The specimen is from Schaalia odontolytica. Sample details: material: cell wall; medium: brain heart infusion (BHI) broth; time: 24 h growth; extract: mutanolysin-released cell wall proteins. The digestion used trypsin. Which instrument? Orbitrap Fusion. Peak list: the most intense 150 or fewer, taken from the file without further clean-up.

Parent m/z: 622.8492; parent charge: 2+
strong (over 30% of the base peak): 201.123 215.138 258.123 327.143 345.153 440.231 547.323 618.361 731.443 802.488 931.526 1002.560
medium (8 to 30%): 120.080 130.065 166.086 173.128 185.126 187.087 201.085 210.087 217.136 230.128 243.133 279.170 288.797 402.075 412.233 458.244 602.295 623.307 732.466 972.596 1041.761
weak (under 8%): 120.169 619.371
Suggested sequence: ELAEALAPFGVK
Probability correct: 99%
Next best: n/a
PTMs: none; Molecular formula: C58H93N13O17; Theoretical neutral mass: 1243.6812 Da; Error: +2.1 ppm; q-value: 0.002; Source protein: Acetate kinase (ackA, A0A857A8N5); Position in protein: 344-355; Protein's organism: Schaalia odontolytica
Assignments: 120.080 = imm. F, 185.126 = internal-LA, 201.085 = internal-AE, 215.138 = a2+, 243.133 = b2+, 547.323 = y5+, 618.361 = y6+, 731.443 = y7+, 802.488 = y8+, 931.526 = y9+, 1002.560 = y10+